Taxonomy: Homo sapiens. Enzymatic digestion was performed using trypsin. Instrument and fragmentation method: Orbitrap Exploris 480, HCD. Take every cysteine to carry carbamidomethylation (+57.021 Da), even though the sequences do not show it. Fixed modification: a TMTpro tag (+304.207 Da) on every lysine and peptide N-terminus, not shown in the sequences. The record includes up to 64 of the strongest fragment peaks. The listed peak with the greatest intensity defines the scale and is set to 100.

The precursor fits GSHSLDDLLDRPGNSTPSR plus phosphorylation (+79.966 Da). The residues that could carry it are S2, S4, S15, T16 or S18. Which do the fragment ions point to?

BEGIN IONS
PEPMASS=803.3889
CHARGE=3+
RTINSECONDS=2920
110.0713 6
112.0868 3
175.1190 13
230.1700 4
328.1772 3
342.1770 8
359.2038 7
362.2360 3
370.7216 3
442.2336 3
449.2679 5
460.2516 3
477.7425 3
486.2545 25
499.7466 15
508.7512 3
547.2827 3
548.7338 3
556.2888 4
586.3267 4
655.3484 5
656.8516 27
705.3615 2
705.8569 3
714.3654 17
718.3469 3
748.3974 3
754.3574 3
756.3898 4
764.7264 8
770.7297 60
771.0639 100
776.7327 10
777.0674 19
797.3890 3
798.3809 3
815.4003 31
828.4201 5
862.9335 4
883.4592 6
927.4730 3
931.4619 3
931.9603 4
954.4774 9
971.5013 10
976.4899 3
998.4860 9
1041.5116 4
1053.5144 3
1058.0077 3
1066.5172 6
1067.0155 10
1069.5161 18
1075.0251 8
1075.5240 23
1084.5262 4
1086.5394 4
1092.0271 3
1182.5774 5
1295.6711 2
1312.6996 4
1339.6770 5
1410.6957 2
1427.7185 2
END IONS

It is on S4, making the peptide GSHS[Phospho]LDDLLDRPGNSTPSR. The ions b2 at 449.2679 and b3 at 586.3267 fit S4 and not S2. With the modification on S4 there is a fit to y9^2 at 486.2545, y12^2 at 656.8516 and y8 at 815.4003; with it on S15 there is not. Ion evidence (y9^2 at 486.2545, y12^2 at 656.8516 and y8 at 815.4003) fits S4, not T16.

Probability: 0.99
Fragment matches: [(175.1190, "y1"), (359.2038, "y3"), (460.2516, "y4"), (547.2827, "y5"), (718.3469, "y7"), (815.4003, "y8"), (971.5013, "y9"), (486.2545, "y9^2"), (1312.6996, "y12"), (656.8516, "y12^2"), (1427.7185, "y13"), (714.3654, "y13^2"), (828.4201, "y15^2"), (362.2360, "b1"), (449.2679, "b2"), (586.3267, "b3"), (548.7338, "b7^2"), (797.3890, "b11^2"), (342.1770, "y3-17"), (798.3809, "y8-17"), (954.4774, "y9-17"), (477.7425, "y9-17^2"), (1182.5774, "y11-17"), (1295.6711, "y12-17"), (1410.6957, "y13-17"), (705.3615, "y13-18^2"), (705.8569, "y13-17^2"), (862.9335, "y16-98^2"), (931.4619, "y17-98^2"), (655.3484, "b4-98"), (328.1772, "b4-98^2"), (883.4592, "b6-98"), (998.4860, "b7-98"), (499.7466, "b7-98^2"), (556.2888, "b8-98^2"), (1339.6770, "b10-98"), (748.3974, "b11-98^2"), (976.4899, "b16-98^2"), (770.7297, "prec-98^3"), (110.0713, "imm H"), (112.0868, "imm R-17"), (771.0639, "prec-98^3 iso1"), (931.9603, "y17-98^2 iso1")]